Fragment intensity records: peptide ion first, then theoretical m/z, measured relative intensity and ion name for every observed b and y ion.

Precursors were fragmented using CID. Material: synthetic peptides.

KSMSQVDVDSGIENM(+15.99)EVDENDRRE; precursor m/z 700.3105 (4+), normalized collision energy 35
[216.134,5] [b2]
[230.635,9] [y3^2]
[273.463,2] [y6^3]
[281.636,5] [b5^2]
[288.148,2] [y4^2]
[304.162,28] [y2]
[331.171,10] [b6^2]
[345.170,7] [y5^2]
[347.175,15] [b3]
[388.684,26] [b7^2]
[409.691,14] [y6^2]
[434.207,16] [b4]
[436.854,12] [y10^3]
[438.218,34] [b8^2]
[460.263,16] [y3]
[467.205,29] [y7^2]
[474.869,17] [y11^3]
[495.732,29] [b9^2]
[516.739,31] [y8^2]
[517.883,45] [y12^3]
[539.248,64] [b10^2]
[555.578,58] [y13^3]
[562.265,51] [b5]
[567.758,25] [b11^2]
[574.585,84] [y14^3]
[575.290,30] [y4]
[581.260,41] [y9^2]
[603.595,97] [y15^3]
[624.300,68] [b12^2]
[641.938,45] [y16^3]
[654.778,47] [y10^2]
[661.334,60] [b6]
[674.961,68] [y17^3]
[688.822,62] [b13^2]
[689.333,39] [y5]
[711.799,121] [y11^2]
[713.303,38] [y18^3]
[746.326,47] [y19^3]
[776.321,1000] [y12^2]
[776.361,1000] [b7]
[789.012,6] [y20^3]
[818.375,19] [y6]
[819.361,25] [b15^2]
[832.863,209] [y13^2]
[861.373,305] [y14^2]
[861.703,305] [y22^3]
[875.429,86] [b8]
[883.882,27] [b16^2]
[884.394,45] [b23^3]
[890.713,39] [y23^3]
[904.889,165] [y15^2]
[933.402,32] [y7]
[933.416,32] [b17^2]
[962.403,271] [y16^2]
[990.456,52] [b9]
[1011.937,27] [y17^2]
[1032.470,6] [y8]
[1055.451,3] [b19^2]
[1069.451,41] [y18^2]
[1077.488,24] [b10]
[1112.473,4] [b20^2]
[1134.510,52] [b11]
[1161.513,3] [y9]
[1226.530,3] [y21^2]
[1247.594,10] [b12]
[1326.087,1] [b23^2]
[1376.636,1] [b13]
[1422.591,1] [y11]

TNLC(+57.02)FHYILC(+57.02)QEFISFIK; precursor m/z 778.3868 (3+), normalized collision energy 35
[260.197,67] [y2]
[304.194,7] [y5^2]
[329.182,99] [b3]
[377.729,13] [y6^2]
[387.174,15] [b6^2]
[407.265,293] [y3]
[442.250,35] [y7^2]
[468.705,57] [b7^2]
[489.213,62] [b4]
[494.297,877] [y4]
[506.279,122] [y8^2]
[525.247,313] [b8^2]
[581.789,309] [b9^2]
[586.294,618] [y9^2]
[607.381,504] [y5]
[636.281,156] [b5]
[642.836,651] [y10^2]
[661.805,504] [b10^2]
[699.378,173] [y11^2]
[725.834,724] [b11^2]
[754.450,1000] [y6]
[773.340,4] [b6]
[790.355,425] [b12^2]
[849.440,119] [y13^2]
[863.889,230] [b13^2]
[883.492,633] [y7]
[920.431,679] [b14^2]
[922.974,135] [y14^2]
[936.403,124] [b7]
[963.948,171] [b15^2]
[1002.989,281] [y15^2]
[1011.551,477] [y8]
[1037.482,298] [b16^2]
[1049.487,556] [b8]
[1059.531,982] [y16^2]
[1116.553,48] [y17^2]
[1162.571,385] [b9]
[1171.582,361] [y9]
[1284.666,217] [y10]
[1322.602,92] [b10]
[1397.750,24] [y11]
[1450.661,24] [b11]
[1560.813,5] [y12]
[1726.772,4] [b13]
[1839.856,2] [b14]

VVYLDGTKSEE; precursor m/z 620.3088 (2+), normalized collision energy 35
[199.144,174] [b2]
[277.103,85] [y2]
[297.142,1] [y5^2]
[362.207,348] [b3]
[364.135,96] [y3]
[383.167,14] [y7^2]
[475.292,374] [b4]
[482.261,85] [b9^2]
[492.230,188] [y4]
[521.240,636] [y9^2]
[546.782,498] [b10^2]
[570.775,46] [y10^2]
[590.318,418] [b5]
[593.278,160] [y5]
[647.340,43] [b6]
[650.299,505] [y6]
[748.388,165] [b7]
[765.326,892] [y7]
[876.483,286] [b8]
[878.410,418] [y8]
[963.515,254] [b9]
[1041.474,1000] [y9]
[1092.557,555] [b10]
[1140.542,16] [y10]

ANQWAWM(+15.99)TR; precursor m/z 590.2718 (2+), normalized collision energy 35
[175.119,27] [y1]
[186.087,41] [b2]
[276.167,185] [y2]
[305.144,2] [y4^2]
[314.146,234] [b3]
[340.663,10] [y5^2]
[423.202,412] [y3]
[433.703,7] [y6^2]
[497.732,603] [y7^2]
[500.225,416] [b4]
[571.262,507] [b5]
[609.281,1000] [y4]
[680.318,964] [y5]
[757.342,157] [b6]
[866.398,818] [y6]
[904.377,111] [b7]
[994.456,107] [y7]
[1005.425,72] [b8]

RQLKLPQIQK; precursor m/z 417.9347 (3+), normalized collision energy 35
[138.089,1] [y2^2]
[143.087,1] [b2^2]
[147.113,70] [y1]
[263.677,25] [b4^2]
[275.171,24] [y2]
[285.167,37] [b2]
[307.187,1000] [y5^2]
[320.219,875] [b5^2]
[363.729,183] [y6^2]
[368.745,30] [b6^2]
[388.255,110] [y3]
[398.251,277] [b3]
[432.774,86] [b7^2]
[484.319,10] [y8^2]
[489.316,224] [b8^2]
[516.314,73] [y4]
[526.346,458] [b4]
[548.348,11] [y9^2]
[553.346,248] [b9^2]
[613.367,924] [y5]
[639.430,322] [b5]
[726.451,76] [y6]
[736.483,7] [b6]
[854.546,4] [y7]
[864.541,8] [b7]
[967.630,2] [y8]
[977.625,3] [b8]
[1095.688,1] [y9]

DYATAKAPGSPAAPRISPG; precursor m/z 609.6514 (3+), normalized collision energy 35
[173.092,29] [y2]
[260.124,17] [y3]
[265.158,2] [y5^2]
[279.098,164] [b2]
[313.685,58] [y6^2]
[349.203,54] [y7^2]
[350.135,100] [b3]
[361.179,3] [b7^2]
[373.208,14] [y4]
[433.248,1000] [y9^2]
[438.217,3] [b9^2]
[451.182,84] [b4]
[476.764,46] [y10^2]
[481.733,132] [b10^2]
[505.275,14] [y11^2]
[522.219,118] [b5]
[529.309,23] [y5]
[530.259,97] [b11^2]
[553.801,134] [y12^2]
[565.777,421] [b12^2]
[589.320,66] [y13^2]
[601.296,431] [b13^2]
[626.362,771] [y6]
[650.314,30] [b6]
[653.367,118] [y14^2]
[688.886,242] [y15^2]
[697.399,214] [y7]
[721.352,81] [b7]
[727.873,105] [b15^2]
[739.410,415] [y16^2]
[768.436,146] [y8]
[774.928,803] [y17^2]
[784.415,127] [b16^2]
[827.931,893] [b17^2]
[856.460,4] [y18^2]
[865.489,138] [y9]
[875.426,47] [b9]
[876.457,81] [b18^2]
[952.521,3] [y10]
[962.458,503] [b10]
[1009.543,1] [y11]
[1130.548,11] [b12]
[1201.585,17] [b13]
[1305.727,2] [y14]

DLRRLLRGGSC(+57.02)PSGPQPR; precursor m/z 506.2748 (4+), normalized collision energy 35
[175.119,38] [y1]
[181.112,2] [b4^3]
[218.806,1] [b5^3]
[229.118,1] [b2]
[249.145,112] [y4^2]
[271.164,26] [b4^2]
[272.172,156] [y2]
[277.656,53] [y5^2]
[308.535,3] [b7^3]
[327.542,8] [b8^3]
[327.706,5] [b5^2]
[346.549,5] [b9^3]
[369.698,134] [y7^2]
[375.560,12] [b10^3]
[384.248,27] [b6^2]
[385.219,27] [b3]
[400.230,58] [y3]
[419.204,12] [y12^3]
[428.903,460] [b11^3]
[449.714,74] [y8^2]
[456.898,7] [y13^3]
[461.254,99] [b12^3]
[462.299,30] [b7^2]
[490.809,858] [b8^2]
[493.230,29] [y9^2]
[497.283,1000] [y4]
[509.272,11] [b14^3]
[519.320,15] [b9^2]
[541.320,41] [b4]
[541.623,45] [b15^3]
[550.251,8] [y11^2]
[554.305,630] [y5]
[562.836,69] [b10^2]
[584.309,120] [b16^3]
[616.660,15] [b17^3]
[628.302,12] [y12^2]
[636.355,7] [y17^3]
[641.337,186] [y6]
[684.844,8] [y13^2]
[691.378,2] [b12^2]
[734.894,27] [b13^2]
[738.389,168] [y7]
[741.386,69] [y14^2]
[763.404,176] [b14^2]
[767.489,4] [b6]
[811.931,3] [b15^2]
[897.487,8] [y16^2]
[898.420,5] [y8]
[924.487,2] [b17^2]
[985.452,1] [y9]
[1042.474,1] [y10]
[1099.495,2] [y11]

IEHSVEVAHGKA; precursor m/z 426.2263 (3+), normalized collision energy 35
[138.089,3] [y3^2]
[206.619,74] [y4^2]
[218.150,14] [y2]
[242.137,44] [y5^2]
[243.134,182] [b2]
[275.171,71] [y3]
[283.650,10] [b5^2]
[291.672,98] [y6^2]
[348.172,43] [b6^2]
[356.193,23] [y7^2]
[380.193,108] [b3]
[397.706,36] [b7^2]
[405.727,51] [y8^2]
[412.230,202] [y4]
[433.224,3] [b8^2]
[449.243,235] [y9^2]
[467.225,17] [b4]
[483.267,110] [y5]
[501.754,51] [b9^2]
[517.773,1000] [y10^2]
[530.265,15] [b10^2]
[566.293,19] [b5]
[582.294,181] [y11^2]
[582.336,181] [y6]
[594.312,55] [b11^2]
[695.336,88] [b6]
[711.378,56] [y7]
[794.404,35] [b7]
[810.447,26] [y8]
[865.441,25] [b8]
[897.479,33] [y9]
[1002.500,1] [b9]
[1059.522,1] [b10]

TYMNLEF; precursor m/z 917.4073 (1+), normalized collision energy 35
[265.118,6] [b2]
[295.129,12] [y2]
[396.159,9] [b3]
[408.213,13] [y3]
[510.202,76] [b4]
[522.256,72] [y4]
[623.286,670] [b5]
[653.296,168] [y5]
[752.328,1000] [b6]
[816.360,8] [y6]

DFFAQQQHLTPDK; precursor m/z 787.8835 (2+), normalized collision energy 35
[262.140,57] [y2]
[263.103,92] [b2]
[359.193,719] [y3]
[410.171,168] [b3]
[460.240,469] [y4]
[481.208,108] [b4]
[501.725,5] [b8^2]
[547.783,34] [y9^2]
[558.267,10] [b9^2]
[573.324,125] [y5]
[583.302,213] [y10^2]
[608.791,19] [b10^2]
[609.267,59] [b5]
[656.836,451] [y11^2]
[657.317,451] [b11^2]
[710.383,280] [y6]
[730.370,357] [y12^2]
[737.325,78] [b6]
[838.442,191] [y7]
[865.384,59] [b7]
[966.500,272] [y8]
[1002.443,195] [b8]
[1094.559,220] [y9]
[1115.527,584] [b9]
[1165.596,248] [y10]
[1216.575,1000] [b10]
[1312.664,50] [y11]
[1313.627,38] [b11]
[1428.654,99] [b12]
[1459.733,1] [y12]